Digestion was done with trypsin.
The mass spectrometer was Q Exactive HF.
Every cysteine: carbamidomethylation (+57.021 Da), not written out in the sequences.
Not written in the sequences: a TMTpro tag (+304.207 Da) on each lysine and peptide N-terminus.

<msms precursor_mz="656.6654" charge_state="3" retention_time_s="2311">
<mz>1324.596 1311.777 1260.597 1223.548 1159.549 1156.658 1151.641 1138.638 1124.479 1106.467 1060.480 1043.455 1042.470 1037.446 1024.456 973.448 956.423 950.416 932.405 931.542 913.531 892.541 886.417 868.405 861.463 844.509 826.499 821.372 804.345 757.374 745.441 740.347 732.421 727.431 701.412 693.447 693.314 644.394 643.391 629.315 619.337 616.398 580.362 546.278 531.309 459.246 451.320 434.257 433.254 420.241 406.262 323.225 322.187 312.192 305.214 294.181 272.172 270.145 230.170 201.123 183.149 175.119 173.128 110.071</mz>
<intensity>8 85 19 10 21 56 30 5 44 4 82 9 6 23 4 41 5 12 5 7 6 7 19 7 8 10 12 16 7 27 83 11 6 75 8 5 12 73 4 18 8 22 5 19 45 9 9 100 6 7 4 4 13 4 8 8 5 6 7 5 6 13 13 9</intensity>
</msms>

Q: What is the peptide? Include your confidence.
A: EPITVSSEQM[Oxidation]SHFR
Probability: 0.99
Competing matches: none close

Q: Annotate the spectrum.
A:
* 175.12 = y_1
* 322.19 = y_2
* 459.25 = y_3
* 546.28 = y_4
* 693.31 = y_5
* 821.37 = y_6
* 950.42 = y_7
* 1037.45 = y_8
* 1124.48 = y_9
* 1223.55 = y_10
* 1324.60 = y_11
* 434.26 = b_1
* 531.31 = b_2
* 644.39 = b_3
* 745.44 = b_4
* 844.51 = b_5
* 931.54 = b_6
* 629.32 = y_5-CH4SO
* 757.37 = y_6-CH4SO
* 804.35 = y_6-NH3
* 886.42 = y_7-CH4SO
* 932.41 = y_7-H2O
* 973.45 = y_8-CH4SO
* 1060.48 = y_9-CH4SO
* 1106.47 = y_9-H2O
* 1159.55 = y_10-CH4SO
* 1260.60 = y_11-CH4SO
* 727.43 = b_4-H2O
* 826.50 = b_5-H2O
* 913.53 = b_6-H2O
* 406.26 = a_1
* 616.40 = a_3
* 173.13 = int TV-CO
* 201.12 = int TV
* 294.18 = int PIT-H2O
* 312.19 = int PIT
* 110.07 = immonium H
* 305.21 = whole tag

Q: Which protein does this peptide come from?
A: Carbonic anhydrase 2 (Ca2, P27139), residues 213 to 226.